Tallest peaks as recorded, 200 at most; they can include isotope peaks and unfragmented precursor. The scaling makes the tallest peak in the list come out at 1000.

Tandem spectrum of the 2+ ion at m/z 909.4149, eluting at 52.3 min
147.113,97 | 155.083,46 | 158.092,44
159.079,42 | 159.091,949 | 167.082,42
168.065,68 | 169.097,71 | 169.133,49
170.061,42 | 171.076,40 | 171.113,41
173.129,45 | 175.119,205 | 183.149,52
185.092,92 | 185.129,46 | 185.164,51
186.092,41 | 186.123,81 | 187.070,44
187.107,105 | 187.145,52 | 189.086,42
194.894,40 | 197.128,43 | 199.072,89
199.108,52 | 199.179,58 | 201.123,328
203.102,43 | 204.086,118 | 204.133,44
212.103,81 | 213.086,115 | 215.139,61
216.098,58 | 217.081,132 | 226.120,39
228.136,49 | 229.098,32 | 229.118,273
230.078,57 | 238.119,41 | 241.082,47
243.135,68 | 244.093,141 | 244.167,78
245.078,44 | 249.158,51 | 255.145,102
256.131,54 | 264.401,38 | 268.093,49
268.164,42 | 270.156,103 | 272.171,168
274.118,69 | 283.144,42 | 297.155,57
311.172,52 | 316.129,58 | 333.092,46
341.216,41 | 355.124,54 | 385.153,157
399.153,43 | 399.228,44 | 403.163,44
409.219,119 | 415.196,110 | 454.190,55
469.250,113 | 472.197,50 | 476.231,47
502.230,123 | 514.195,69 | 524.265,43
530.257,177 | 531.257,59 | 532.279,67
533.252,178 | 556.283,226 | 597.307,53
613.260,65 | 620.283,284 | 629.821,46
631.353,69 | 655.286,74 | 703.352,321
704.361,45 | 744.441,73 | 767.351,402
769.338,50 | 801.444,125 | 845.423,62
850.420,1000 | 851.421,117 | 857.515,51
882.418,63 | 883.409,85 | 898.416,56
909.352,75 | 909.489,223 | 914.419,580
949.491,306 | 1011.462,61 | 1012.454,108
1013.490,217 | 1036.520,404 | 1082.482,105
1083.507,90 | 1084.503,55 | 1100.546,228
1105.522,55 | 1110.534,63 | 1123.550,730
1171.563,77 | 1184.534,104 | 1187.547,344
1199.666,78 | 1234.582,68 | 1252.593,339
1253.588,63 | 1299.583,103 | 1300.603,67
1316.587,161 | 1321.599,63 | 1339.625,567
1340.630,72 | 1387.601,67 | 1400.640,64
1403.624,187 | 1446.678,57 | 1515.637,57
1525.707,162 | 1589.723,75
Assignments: none made
Shortlist: no reliable match

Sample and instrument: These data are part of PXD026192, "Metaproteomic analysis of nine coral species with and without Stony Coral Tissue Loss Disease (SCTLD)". Proteolytic enzyme: trypsin. Instrument: Orbitrap Fusion Lumos.